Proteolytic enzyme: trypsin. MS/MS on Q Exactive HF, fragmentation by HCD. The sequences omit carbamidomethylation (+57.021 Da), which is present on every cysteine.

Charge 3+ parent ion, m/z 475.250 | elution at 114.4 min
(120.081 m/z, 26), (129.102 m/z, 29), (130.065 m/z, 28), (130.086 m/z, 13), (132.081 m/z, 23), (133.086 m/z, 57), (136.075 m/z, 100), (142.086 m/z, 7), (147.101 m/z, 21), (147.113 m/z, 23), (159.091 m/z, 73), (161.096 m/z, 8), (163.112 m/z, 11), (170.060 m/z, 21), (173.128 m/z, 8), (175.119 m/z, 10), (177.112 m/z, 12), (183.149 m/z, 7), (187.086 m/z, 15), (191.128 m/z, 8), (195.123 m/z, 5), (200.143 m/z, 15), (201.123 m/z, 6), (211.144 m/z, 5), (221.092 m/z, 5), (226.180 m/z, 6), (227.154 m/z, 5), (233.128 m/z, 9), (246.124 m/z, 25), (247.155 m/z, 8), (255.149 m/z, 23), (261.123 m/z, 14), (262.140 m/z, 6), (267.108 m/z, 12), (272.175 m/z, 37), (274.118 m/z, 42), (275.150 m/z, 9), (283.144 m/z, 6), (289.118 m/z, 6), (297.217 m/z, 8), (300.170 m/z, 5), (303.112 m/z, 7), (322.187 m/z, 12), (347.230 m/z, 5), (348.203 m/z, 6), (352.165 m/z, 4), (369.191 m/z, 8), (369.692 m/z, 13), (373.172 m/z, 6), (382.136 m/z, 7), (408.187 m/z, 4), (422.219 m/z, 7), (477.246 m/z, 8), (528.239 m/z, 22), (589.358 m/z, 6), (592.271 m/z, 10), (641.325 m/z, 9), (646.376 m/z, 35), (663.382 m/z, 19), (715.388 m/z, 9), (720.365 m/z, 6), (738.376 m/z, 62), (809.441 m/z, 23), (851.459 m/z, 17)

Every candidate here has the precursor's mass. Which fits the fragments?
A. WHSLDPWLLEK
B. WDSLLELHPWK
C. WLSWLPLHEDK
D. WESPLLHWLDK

C. b and y ion matches: 2 for A, 2 for B, 8 for C and 2 for D.

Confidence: almost certain
Fragment annotation:
| m/z | ion |
|---|---|
| 147.113 | y1 |
| 262.140 | y2 |
| 528.239 | y4 |
| 641.325 | y5 |
| 738.376 | y6 |
| 369.692 | y6^2+ |
| 851.459 | y7 |
| 300.170 | b2 |
| 129.102 | y1-H2O |
| 130.086 | y1-NH3 |
| 373.172 | y3-H2O |
| 187.086 | y3-H2O^2+ |
| 720.365 | y6-H2O |
| 369.191 | b3-H2O |
| 272.175 | a2 |
| 348.203 | internal-PLH |
| 382.136 | internal-HED |
| 477.246 | internal-PLHE |
| 592.271 | internal-PLHED |
| 159.091 | immonium W |